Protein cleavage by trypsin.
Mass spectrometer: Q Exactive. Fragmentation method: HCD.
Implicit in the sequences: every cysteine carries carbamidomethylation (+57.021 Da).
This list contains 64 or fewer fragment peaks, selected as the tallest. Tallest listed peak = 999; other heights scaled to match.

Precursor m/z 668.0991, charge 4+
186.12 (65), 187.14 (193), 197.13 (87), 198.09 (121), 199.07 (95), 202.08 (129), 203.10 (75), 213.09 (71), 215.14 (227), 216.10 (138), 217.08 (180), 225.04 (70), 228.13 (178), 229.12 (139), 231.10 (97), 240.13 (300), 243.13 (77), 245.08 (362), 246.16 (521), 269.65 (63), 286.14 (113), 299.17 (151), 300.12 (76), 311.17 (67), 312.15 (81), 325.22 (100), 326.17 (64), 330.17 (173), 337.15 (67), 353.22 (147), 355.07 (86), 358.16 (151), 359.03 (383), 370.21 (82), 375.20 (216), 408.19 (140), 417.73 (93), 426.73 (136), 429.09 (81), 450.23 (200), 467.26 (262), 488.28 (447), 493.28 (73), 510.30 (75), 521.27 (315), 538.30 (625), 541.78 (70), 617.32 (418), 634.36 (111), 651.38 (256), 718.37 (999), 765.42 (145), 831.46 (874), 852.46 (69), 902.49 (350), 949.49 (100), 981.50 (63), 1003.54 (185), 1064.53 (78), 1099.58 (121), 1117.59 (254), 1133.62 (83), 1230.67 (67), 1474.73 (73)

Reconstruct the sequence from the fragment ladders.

Neutral precursor mass: 2668.367 Da, from m/z 668.0991 at charge 4+.

y-ion series, C-terminus onward, starting at 19.018 (water plus a proton):
y2 246.16: +227.14 = a gap consistent with A + R, or L/I + N, or Q + V
y3 375.20: +129.04 = E
y4 488.28: +113.08 = L/I
y5 617.32: +129.04 = E
y6 718.37: +101.05 = T
y7 831.46: +113.09 = L/I
y8 902.49: +71.03 = A
y9 1003.54: +101.05 = T
y10 1117.59: +114.05 = N
y11 1230.67: +113.08 = L/I
y13 1474.73: +244.06 = a gap consistent with D + E
Spacing between the final y ion and MH+: 1194.64 = an unassigned stretch

Reading the b ions from the N-terminus, with a proton (1.007) as the start:
b? 240.13: +239.12 = an unassigned stretch
b? 353.22: +113.09 = L/I
b? 467.26: +114.04 = N
b? 538.30: +71.04 = A
b? 651.38: +113.08 = L/I
b? 765.42: +114.04 = N
b? 852.46: +87.04 = S
b? 981.50: +129.04 = E

The complement of y 1474.73 lies 214.15 from b 981.50: an unassigned stretch

Putting the steps together: {239.12}LNALNSE{214.15}{244.06}LNTALTELE{227.14}. This is not a full sequence. L = Leu or Ile.

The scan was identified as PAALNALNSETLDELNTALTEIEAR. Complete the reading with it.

The gap of 239.12 is PAA, calculated 239.127.
The gap of 214.15 is TL, calculated 214.132.
The gap of 244.06 is DE, calculated 244.070.
The gap of 227.14 is AR, calculated 227.138.
Whole peptide: calculated 2668.356 Da, measured 2668.367.

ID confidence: 0.99
Identified fragments:
  246.16 y2
  375.20 y3
  488.28 y4
  617.32 y5
  718.37 y6
  831.46 y7
  902.49 y8
  1003.54 y9
  1117.59 y10
  1230.67 y11
  1474.73 y13
  240.13 b3
  353.22 b4
  467.26 b5
  538.30 b6
  651.38 b7
  765.42 b8
  852.46 b9
  981.50 b10
  1099.58 y10-18
  450.23 b5-17
  521.27 b6-17
  634.36 b7-17
  1064.53 b11-18
  325.22 a4
  510.30 a6
  187.14 int TL-28
  197.13 int TL-18
  198.09 int NT-18
  199.07 int SE-18
  202.08 int NS
  203.10 int ET-28
  213.09 int ET-18
  215.14 int TL
  216.10 int NT
  217.08 int SE
  228.13 int LN
  229.12 int LD
  231.10 int ET
  243.13 int EL
  245.08 int DE
  299.17 int ALN
  312.15 int TLD-18
  330.17 int TLD
  358.16 int LDE
  370.21 int AALN